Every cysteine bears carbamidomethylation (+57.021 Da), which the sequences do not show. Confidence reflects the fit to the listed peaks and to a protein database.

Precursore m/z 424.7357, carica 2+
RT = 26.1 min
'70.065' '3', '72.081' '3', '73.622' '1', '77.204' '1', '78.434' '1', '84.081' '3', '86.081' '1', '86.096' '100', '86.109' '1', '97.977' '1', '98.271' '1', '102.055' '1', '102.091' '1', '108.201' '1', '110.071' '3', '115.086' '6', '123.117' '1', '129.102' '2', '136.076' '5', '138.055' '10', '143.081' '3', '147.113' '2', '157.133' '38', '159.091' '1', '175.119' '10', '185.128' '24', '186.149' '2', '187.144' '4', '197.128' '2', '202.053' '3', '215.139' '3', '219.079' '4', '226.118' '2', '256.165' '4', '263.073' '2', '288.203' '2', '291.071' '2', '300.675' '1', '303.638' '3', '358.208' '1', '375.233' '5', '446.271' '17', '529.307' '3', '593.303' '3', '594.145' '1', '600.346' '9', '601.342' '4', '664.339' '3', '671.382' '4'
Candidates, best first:
  LAAM(+15.99)ASIR (high, 99%)
PTMs: oxidation on M4
Share of listed intensity explained: 76%
Bond coverage: 6 of 7
Order not shown by the fragments: L1-A2
Explained peaks:
'70.065' '3' [n/a], '72.081' '3' [n/a], '73.622' '1' [n/a], '77.204' '1' [n/a], '78.434' '1' [n/a], '84.081' '3' [n/a], '86.081' '1' [n/a], '86.096' '100' [immonium L/I], '86.109' '1' [n/a], '97.977' '1' [n/a], '98.271' '1' [n/a], '102.055' '1' [n/a], '102.091' '1' [n/a], '108.201' '1' [n/a], '110.071' '3' [n/a], '115.086' '6' [int(AA-CO)], '123.117' '1' [n/a], '129.102' '2' [n/a], '136.076' '5' [n/a], '138.055' '10' [n/a], '143.081' '3' [int(AA)], '147.113' '2' [n/a], '157.133' '38' [a2], '159.091' '1' [n/a], '175.119' '10' [y1], '185.128' '24' [b2], '186.149' '2' [n/a], '187.144' '4' [n/a], '197.128' '2' [n/a], '202.053' '3' [n/a], '215.139' '3' [n/a], '219.079' '4' [int(AM(+15.99))], '226.118' '2' [n/a], '256.165' '4' [b3], '263.073' '2' [n/a], '288.203' '2' [y2], '291.071' '2' [n/a], '300.675' '1' [n/a], '303.638' '3' [n/a], '358.208' '1' [y3-NH3], '375.233' '5' [y3], '446.271' '17' [y4], '529.307' '3' [y5-CH4SO], '593.303' '3' [y5], '594.145' '1' [n/a], '600.346' '9' [y6-CH4SO], '601.342' '4' [n/a], '664.339' '3' [y6], '671.382' '4' [y7-CH4SO]

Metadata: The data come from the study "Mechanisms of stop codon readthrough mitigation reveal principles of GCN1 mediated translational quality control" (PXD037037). Species in the dataset: Caenorhabditis elegans and Homo sapiens. Protease used: trypsin. Acquisition details: instrument Q Exactive HF, fragmentation HCD.